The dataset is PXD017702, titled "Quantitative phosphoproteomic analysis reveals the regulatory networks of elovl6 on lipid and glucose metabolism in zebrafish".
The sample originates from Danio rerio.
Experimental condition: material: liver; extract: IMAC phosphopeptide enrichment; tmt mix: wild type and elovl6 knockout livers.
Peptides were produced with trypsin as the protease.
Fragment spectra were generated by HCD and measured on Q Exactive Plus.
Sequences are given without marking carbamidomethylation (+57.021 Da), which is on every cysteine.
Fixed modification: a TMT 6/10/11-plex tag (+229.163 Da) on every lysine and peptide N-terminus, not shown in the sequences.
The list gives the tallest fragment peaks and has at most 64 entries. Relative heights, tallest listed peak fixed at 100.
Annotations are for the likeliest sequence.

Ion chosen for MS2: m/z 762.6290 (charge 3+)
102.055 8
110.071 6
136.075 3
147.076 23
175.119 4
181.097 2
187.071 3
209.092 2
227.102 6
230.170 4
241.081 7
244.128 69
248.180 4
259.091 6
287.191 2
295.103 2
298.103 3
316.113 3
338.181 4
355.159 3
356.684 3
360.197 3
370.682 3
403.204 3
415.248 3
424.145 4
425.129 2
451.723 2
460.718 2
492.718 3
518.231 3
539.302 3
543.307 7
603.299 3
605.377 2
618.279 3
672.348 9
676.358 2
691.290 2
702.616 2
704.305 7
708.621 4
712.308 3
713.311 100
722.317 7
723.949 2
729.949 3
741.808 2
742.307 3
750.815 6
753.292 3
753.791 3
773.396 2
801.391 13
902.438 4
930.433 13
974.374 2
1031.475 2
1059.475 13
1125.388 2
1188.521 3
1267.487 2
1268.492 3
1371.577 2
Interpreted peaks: 102.055 Imm-E, 147.076 y1, 227.102 y2-NH3, 230.170 intact tag, 244.128 y2, 287.191 b1, 298.103 internal EEG-H2O, 316.113 internal EEG, 355.159 y3-H2O, 415.248 b2, 543.307 b3, 672.348 b4, 773.396 a5, 801.391 b5, 902.438 a6, 930.433 b6, 1031.475 a7, 1059.475 b7, 1188.521 b8, 1371.577 b10-H3PO4
Call: GQQEEEEES[+79.9663]NEEGEEPQ
Reliability: 0.99
PTMs: phosphorylation on S9 | Matched intensity: 44% | Backbone bonds with an ion: 10 of 16 | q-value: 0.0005 | Species: Danio rerio | Measured neutral mass: 2284.865 Da